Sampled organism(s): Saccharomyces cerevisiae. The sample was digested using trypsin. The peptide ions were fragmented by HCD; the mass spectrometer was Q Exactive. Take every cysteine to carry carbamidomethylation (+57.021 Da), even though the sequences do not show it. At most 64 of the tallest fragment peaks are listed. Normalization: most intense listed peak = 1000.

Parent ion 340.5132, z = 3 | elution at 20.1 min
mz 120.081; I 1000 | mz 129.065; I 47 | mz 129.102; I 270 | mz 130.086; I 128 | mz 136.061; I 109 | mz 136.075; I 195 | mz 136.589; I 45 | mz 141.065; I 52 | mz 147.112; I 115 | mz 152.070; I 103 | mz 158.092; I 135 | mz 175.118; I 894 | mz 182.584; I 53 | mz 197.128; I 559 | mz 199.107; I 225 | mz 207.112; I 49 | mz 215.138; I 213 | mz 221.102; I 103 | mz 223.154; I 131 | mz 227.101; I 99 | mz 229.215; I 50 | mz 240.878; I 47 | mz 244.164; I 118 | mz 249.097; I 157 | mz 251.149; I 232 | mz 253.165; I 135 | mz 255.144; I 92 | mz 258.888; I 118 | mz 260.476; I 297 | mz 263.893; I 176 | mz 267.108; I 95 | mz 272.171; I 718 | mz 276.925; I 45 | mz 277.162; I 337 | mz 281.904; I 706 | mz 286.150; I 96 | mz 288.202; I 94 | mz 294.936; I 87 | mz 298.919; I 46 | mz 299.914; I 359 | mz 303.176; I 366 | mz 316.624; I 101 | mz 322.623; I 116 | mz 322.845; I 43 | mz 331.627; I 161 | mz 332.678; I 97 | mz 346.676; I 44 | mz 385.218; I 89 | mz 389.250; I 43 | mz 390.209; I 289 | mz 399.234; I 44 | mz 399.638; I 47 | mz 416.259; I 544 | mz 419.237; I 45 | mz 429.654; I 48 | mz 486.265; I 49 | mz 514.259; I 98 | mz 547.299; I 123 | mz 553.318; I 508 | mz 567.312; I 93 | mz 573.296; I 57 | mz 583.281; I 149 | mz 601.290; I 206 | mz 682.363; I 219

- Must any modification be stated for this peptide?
  None to report.

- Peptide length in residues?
  Number of residues: 8.

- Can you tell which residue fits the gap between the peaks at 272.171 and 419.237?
  The spacing comes out at 147.066. That corresponds to phenylalanine (F), residue mass 147.068.

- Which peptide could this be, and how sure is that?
  LRDESFPR, probability 99%

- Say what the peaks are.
  175.12	y1
272.17	y2
136.59	y2²⁺
419.24	y3
385.22	b3
514.26	b4
601.29	b5
158.09	y1-NH3
255.14	y2-NH3
253.17	b2-NH3
583.28	b5-H2O
486.27	a4
573.30	a5
120.08	F immonium

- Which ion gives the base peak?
  The peak at m/z 120.081 is assigned to F immonium, which represents the immonium ion of phenylalanine.

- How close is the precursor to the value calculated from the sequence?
  Since the calculated m/z is 340.5138, the error works out to -1.8 ppm.